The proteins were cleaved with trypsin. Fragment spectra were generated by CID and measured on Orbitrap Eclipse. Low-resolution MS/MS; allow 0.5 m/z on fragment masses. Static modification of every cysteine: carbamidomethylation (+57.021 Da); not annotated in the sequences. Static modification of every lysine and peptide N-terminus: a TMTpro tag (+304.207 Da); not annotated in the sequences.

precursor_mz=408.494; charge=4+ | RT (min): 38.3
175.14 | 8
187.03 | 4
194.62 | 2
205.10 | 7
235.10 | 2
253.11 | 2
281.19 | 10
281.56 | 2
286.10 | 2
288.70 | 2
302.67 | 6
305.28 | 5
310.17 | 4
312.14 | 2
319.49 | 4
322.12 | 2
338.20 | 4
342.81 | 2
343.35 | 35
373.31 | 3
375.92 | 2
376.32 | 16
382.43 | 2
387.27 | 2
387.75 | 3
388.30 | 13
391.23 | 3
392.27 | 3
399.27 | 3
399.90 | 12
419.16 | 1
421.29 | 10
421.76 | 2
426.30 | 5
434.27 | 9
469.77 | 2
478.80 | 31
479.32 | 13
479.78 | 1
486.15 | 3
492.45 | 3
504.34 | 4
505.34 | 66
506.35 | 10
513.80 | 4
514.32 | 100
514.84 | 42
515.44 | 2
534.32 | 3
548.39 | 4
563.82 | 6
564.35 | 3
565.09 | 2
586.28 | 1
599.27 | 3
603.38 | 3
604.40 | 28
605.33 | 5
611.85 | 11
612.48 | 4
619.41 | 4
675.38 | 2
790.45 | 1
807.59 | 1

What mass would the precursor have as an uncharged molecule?
1629.947 Da; that is (m/z − 1.00728) times 4.

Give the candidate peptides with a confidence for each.
  EAVADKPHR: very high, 99%

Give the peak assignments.
y1 175.14, y4^3 281.19, y6^3 343.35, y7^3 376.32, y3-H2O 391.23, y8^3 399.90, y4^2 421.29, b1 434.27, y5^2 478.80, b2 505.34, b2 isotope 506.35, y6^2 514.32, y7^2 563.82, b3 604.40, b3 isotope 605.33, b6^2 611.85

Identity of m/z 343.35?
The annotation at m/z 343.35 is y6^3, which stands for the last 6 residues (ADKPHR), charge 3+.

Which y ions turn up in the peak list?
y1, y4, y5, y6, y7 and y8.

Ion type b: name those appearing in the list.
b1, b2, b3 and b6.